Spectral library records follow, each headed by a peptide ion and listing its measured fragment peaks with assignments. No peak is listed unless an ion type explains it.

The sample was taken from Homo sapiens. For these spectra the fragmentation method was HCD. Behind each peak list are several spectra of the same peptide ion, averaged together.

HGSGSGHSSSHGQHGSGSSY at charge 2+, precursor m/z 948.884
195.088 86 b2
269.113 10 y2
282.119 21 b3
339.142 11 b4
408.159 13 b5-H2O
426.171 23 b5
455.196 9 a6
465.185 14 b6-H2O
483.194 20 b6
557.220 18 y6
592.255 17 a7
593.239 11 b13-H2O 2+
602.245 28 b13 2+
620.253 26 b7
662.270 11 b14-NH3 2+
670.776 26 b14 2+
690.275 11 b15-H2O 2+
694.279 79 y7
699.284 21 b15 2+
707.287 14 b8
733.797 19 b16-H2O 2+
762.302 13 b17-H2O 2+
762.801 17 b17-NH3 2+
794.318 10 b9
805.820 24 b18-H2O 2+
806.323 27 b18-NH3 2+
814.826 22 b18 2+
849.339 26 b19-H2O 2+
851.839 23 y18 2+
862.334 12 y9-NH3
863.337 14 b10-H2O
871.344 19 y19-H2O 2+
879.354 45 y9
880.356 75 y19 2+
939.876 100 precursor-H2O 2+
1000.395 13 b11-H2O
1016.413 21 y10
1018.400 27 b11
1075.420 16 b12
1190.478 23 y12
1203.481 48 b13
1277.509 28 y13
1340.541 17 b14
1615.635 12 y17
1702.648 17 y18
1759.694 11 y19
Conf.: near certain

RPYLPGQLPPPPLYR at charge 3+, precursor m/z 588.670
136.075 14 immonium Y
155.080 4 internal PG
167.118 5 internal PP-CO
175.118 12 y1
195.112 9 internal PP
283.139 17 internal PGQ
323.187 24 y5 2+
371.715 40 y6 2+
374.206 6 internal PYL
406.724 5 b7 2+
417.221 6 b3
420.240 22 y7 2+
502.311 12 a4
530.308 40 b4
548.315 22 y4
628.347 6 y5-NH3
645.370 41 y5
684.382 25 b6
742.424 60 y6
784.444 29 a7
812.437 76 b7
822.448 6 y7-NH3
839.472 100 y7
897.525 69 a8
925.527 20 b8
Conf.: near certain

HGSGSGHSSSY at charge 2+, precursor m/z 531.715
147.076 11 internal SS-CO
157.061 9 internal SS-H2O
167.093 16 a2
175.071 16 internal SS
182.081 25 y1
195.087 76 b2
251.102 13 y2-H2O
269.113 38 y2
282.120 11 b3
310.630 100 b7 2+
339.140 11 b4
345.140 52 b8-H2O 2+
354.145 100 b8 2+
388.656 97 b9-H2O 2+
397.661 42 b9 2+
408.162 8 b5-H2O
426.172 18 b5
432.173 75 b10-H2O 2+
441.178 41 b10 2+
455.199 8 a6
465.182 19 b6-H2O
483.194 47 b6
522.709 66 precursor-H2O 2+
580.233 10 y5
592.258 17 a7
602.240 14 b7-H2O
620.253 36 b7
707.282 16 b8
708.274 7 b8 iso1
781.307 8 y8
850.329 8 y9-H2O
868.341 22 y9
907.352 20 y10-H2O
925.364 48 y10
Conf.: near certain

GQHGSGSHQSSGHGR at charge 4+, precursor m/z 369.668
101.071 6 immonium Q
110.071 100 immonium H
145.060 6 internal GS
167.092 5 internal HG-CO
169.060 20 b2-NH3
175.118 14 y1
185.103 35 y3 2+
186.087 11 b2
195.087 12 internal HG
213.613 8 y4 2+
225.098 5 b5-H2O 2+
232.140 53 y2
257.129 6 y5 2+
282.119 12 internal HGS
289.138 14 y8 3+
300.646 11 y6 2+
305.135 11 b3-H2O
323.146 8 b3
323.397 23 y13 4+
339.141 5 internal HGSG
355.669 21 y7-H2O 2+
356.160 23 y7-NH3 2+
366.166 16 y11 3+
385.173 8 y12 3+
426.219 20 y4
430.860 10 y13 3+
433.203 17 y8 2+
496.225 6 y5-NH3
505.230 10 y10 2+
513.252 18 y5
545.219 7 b12-H2O 2+
554.231 5 b12 2+
577.257 10 y12 2+
600.283 33 y6
728.341 17 y7
Conf.: near certain

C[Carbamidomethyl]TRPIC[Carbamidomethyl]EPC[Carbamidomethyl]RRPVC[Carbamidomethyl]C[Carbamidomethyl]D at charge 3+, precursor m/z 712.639
112.087 5 immonium R-NH3
133.044 38 a1
234.092 12 a2
262.087 11 b2
294.077 19 y2
321.070 9 internal C[Carbamidomethyl]C[Carbamidomethyl]
394.683 6 b6 2+
401.162 6 b3-NH3
418.189 17 b3
436.098 5 y3-H2O
454.108 17 y3
459.205 5 b7 2+
601.750 11 y9-NH3 2+
610.263 100 y9 2+
628.329 11 b5
650.230 12 y5
665.796 6 b10 2+
706.639 12 precursor-H2O 3+
706.970 44 precursor-NH3 3+
735.333 10 b11-NH3 2+
735.837 11 b11-NH3 2+ iso1
743.847 8 b11 2+
744.349 9 b11 2+ iso1
754.799 6 y11 2+
755.300 7 y11 2+ iso1
788.357 6 b6
806.332 6 y6
833.396 31 b13-NH3 2+
859.869 58 y13 2+
860.370 71 y13 2+ iso1
889.405 18 a7
913.409 14 b14-NH3 2+
917.401 42 b7
929.405 11 y14-NH3 2+
929.909 13 y14-NH3 2+ iso1
979.929 8 y15-NH3 2+
1202.490 4 y9-NH3
Conf.: near certain

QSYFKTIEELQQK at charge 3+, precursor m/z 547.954
101.071 9 a1
102.055 9 immonium E
129.103 23 y1-H2O
136.076 21 immonium Y
147.113 9 y1
188.103 8 a2
198.088 5 b2-H2O
257.162 7 y2-H2O
258.146 11 y2-NH3
275.172 11 y2
385.221 6 y3-H2O
386.203 7 y3-NH3
508.221 5 b4-H2O
516.316 25 y4
541.953 20 precursor-H2O 3+
558.818 8 y9 2+
627.349 5 y5-H2O
632.352 7 y10 2+
636.315 6 b5-H2O
645.359 28 y5
738.348 7 b6-NH3
756.391 8 y6-H2O
774.401 25 y6
869.477 12 y7-H2O
887.487 100 y7
988.534 9 y8
Conf.: near certain